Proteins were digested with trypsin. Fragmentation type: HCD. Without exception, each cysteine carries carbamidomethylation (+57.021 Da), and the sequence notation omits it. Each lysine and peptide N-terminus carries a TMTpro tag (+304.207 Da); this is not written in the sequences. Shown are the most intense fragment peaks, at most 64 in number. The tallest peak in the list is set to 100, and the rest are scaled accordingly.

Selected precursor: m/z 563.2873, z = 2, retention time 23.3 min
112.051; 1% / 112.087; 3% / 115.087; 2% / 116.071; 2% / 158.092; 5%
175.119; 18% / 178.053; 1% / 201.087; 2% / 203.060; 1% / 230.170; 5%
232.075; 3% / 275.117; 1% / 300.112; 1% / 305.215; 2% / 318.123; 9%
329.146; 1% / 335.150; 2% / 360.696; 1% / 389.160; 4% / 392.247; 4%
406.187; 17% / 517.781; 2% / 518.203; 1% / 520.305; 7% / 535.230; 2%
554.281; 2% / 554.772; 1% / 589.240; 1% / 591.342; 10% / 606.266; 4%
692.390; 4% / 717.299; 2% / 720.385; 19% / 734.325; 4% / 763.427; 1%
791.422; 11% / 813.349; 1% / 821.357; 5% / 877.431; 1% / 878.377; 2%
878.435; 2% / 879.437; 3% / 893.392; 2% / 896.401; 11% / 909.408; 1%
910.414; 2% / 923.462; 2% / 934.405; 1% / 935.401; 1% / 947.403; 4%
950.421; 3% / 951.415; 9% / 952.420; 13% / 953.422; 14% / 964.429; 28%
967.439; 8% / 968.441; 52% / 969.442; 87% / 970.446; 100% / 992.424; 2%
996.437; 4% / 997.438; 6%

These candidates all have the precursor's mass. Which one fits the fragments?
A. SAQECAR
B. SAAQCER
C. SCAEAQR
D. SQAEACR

D, SQAEACR. b and y ions with a match: 7 for A, 3 for B, 3 for C and 11 for D.

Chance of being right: 99%
Fragment annotation: {"175.12": "y1", "335.15": "y2", "406.19": "y3", "535.23": "y4", "606.27": "y5", "734.33": "y6", "392.25": "b1", "520.31": "b2", "591.34": "b3", "720.39": "b4", "791.42": "b5", "158.09": "y1-NH3", "318.12": "y2-NH3", "389.16": "y3-NH3", "518.20": "y4-NH3", "589.24": "y5-NH3", "717.30": "y6-NH3", "692.39": "a4", "763.43": "a5", "554.28": "p-H2O^2", "554.77": "p-NH3^2", "329.15": "internal QAE", "112.09": "imm R-NH3", "305.22": "cleaved tag"}